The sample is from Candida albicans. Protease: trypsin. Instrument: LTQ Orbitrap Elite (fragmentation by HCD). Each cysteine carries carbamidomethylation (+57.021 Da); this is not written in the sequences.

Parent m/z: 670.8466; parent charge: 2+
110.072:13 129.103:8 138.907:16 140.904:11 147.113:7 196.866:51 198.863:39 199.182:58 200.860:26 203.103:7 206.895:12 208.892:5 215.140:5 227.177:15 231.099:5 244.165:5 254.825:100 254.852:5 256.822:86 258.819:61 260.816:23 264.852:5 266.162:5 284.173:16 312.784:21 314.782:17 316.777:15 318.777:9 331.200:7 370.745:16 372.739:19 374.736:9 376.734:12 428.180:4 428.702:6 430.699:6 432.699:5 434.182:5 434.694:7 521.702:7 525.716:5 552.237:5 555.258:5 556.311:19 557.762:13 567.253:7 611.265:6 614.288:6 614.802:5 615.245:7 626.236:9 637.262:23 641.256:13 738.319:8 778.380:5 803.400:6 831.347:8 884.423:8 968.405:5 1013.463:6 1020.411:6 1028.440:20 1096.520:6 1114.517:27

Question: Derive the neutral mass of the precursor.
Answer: 1339.679 Da; that is (m/z − 1.00728) times 2.

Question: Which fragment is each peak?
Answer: 147.113 (y1 +K), 284.173 (y2 +H), 884.423 (y7), 1013.463 (y8 +E), 1114.517 (y9 +T), 557.762 (y9^2+), 227.177 (b2 +LI), 129.103 (y1-H2O), 266.162 (y2-H2O), 199.182 (a2), 110.072 (Imm-H)

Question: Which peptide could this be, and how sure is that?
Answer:
1. LITENEKNDHK [very strong]

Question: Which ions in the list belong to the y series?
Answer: y1, y2, y7, y8 and y9.

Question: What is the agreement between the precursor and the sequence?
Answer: From the calculated m/z, 670.8439, an error of +4.1 ppm follows.